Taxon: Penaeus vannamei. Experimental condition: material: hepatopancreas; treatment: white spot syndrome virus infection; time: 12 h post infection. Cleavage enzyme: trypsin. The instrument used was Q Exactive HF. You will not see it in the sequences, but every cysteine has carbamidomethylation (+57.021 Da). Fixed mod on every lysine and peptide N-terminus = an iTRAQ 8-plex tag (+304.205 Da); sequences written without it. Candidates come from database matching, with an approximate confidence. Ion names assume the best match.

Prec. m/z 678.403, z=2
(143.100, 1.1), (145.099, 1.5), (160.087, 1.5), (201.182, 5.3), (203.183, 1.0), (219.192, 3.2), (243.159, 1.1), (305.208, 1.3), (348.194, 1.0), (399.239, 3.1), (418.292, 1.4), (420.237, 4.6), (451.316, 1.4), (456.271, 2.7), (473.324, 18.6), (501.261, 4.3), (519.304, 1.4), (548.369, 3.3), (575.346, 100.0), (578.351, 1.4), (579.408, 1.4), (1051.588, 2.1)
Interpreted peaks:
- 451.32: y1 +K
- 548.37: y2 +P
- 420.24: b1 +D
- 519.30: b2 +V
Top candidate: DVTSTPK
Confidence: high, 90%
Could also be: none in contention
Calculated mass: 1354.7918 Da | Matched intensity: 7% | Bonds covered: 4 of 6 | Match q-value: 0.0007 | From protein: KASH domain-containing protein (C7M84_000350, A0A423TWS3) | Position in protein: 7308-7314 | Protein's organism: Penaeus vannamei | Observed mass: 1354.791 Da